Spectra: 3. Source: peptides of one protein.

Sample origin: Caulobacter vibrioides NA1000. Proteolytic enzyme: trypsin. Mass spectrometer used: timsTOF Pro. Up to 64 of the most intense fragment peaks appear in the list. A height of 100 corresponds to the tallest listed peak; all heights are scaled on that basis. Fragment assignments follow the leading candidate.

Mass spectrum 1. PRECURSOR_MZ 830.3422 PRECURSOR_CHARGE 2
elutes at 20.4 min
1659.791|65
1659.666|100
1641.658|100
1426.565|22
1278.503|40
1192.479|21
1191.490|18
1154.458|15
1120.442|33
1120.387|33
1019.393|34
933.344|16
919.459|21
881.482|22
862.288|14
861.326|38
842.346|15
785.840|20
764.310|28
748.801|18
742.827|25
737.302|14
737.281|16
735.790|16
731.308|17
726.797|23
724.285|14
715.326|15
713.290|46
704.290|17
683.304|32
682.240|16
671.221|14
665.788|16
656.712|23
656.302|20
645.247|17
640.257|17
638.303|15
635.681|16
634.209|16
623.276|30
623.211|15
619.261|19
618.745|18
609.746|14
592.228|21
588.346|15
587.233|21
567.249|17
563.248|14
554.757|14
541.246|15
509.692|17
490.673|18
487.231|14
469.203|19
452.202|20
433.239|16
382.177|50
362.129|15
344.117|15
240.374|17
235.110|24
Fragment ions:
235.110  b2
344.117  y4-H2O
362.129  y4
382.177  b3
469.203  b4
587.233  y12-H2O^2
623.211  y6
623.276  b6-H2O
704.290  y14-H2O^2
713.290  y14^2
726.797  b14-H2O^2
735.790  b14^2
764.310  b15^2
861.326  y8
1019.393  y10
1120.442  y11
1191.490  y12
1278.503  y13
1659.666  parent
Proposed peptide: AYFSATSAHTC(+57.02)TGDGN
Probability: 0.99
Alternative assignments: none

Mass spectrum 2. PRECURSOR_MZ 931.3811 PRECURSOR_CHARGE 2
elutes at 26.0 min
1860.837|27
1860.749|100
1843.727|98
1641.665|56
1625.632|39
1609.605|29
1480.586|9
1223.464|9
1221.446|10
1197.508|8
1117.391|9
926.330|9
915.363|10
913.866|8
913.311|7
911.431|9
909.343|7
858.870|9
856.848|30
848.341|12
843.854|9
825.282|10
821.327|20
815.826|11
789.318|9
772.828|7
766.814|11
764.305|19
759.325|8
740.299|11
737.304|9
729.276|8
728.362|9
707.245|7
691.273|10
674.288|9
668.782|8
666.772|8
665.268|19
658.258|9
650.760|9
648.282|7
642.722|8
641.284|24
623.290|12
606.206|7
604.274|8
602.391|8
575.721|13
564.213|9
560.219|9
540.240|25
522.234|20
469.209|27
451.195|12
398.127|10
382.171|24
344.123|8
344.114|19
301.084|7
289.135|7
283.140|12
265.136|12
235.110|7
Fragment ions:
235.110  b2
382.171  b3
451.195  b4-H2O
469.209  b4
522.234  b5-H2O
540.240  b5
564.213  y6
623.290  b6-H2O
641.284  b6
665.268  y7
764.305  b15^2
821.327  b16^2
825.282  y8
848.341  b17-NH3^2
856.848  b17^2
926.330  y9
1117.391  y11-NH3
1197.508  b11
1221.446  y12
1480.586  y15
1641.665  b16
Proposed peptide: AYFSATSAHTC(+57.02)TGDGNAM
Probability: 0.99
Alternative assignments: none

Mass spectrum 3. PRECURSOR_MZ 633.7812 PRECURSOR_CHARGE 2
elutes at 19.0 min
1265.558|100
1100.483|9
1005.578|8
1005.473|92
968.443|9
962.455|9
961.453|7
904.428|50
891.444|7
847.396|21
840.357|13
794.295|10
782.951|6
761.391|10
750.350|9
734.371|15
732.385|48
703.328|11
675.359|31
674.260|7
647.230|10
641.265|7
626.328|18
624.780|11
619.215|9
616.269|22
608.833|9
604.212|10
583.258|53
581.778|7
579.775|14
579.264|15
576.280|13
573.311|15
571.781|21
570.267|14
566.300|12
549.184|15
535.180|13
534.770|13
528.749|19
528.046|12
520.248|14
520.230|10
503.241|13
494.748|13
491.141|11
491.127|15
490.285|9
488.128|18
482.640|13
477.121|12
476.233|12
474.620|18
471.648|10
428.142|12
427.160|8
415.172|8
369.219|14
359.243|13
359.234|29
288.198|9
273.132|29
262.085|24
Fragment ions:
262.085  b2
288.198  y2
359.243  y3
490.285  y4
503.241  y10^2
535.180  b5
583.258  y11^2
624.780  parent-H2O^2
675.359  y6
732.385  y7
847.396  y8
904.428  y9
1005.473  y10
Proposed peptide: TC(+57.02)TGDGNAMALR
Probability: 0.99
Alternative assignments: none

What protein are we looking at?
Succinate dehydrogenase flavoprotein subunit (CCNA_03642, A0A0H3CCQ9).

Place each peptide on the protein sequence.
AYFSATSAHTCTGDGN (210-225), AYFSATSAHTCTGDGNAM (210-227), TCTGDGNAMALR (219-230).

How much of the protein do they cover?
Together they cover 21 out of 595 residues (4%).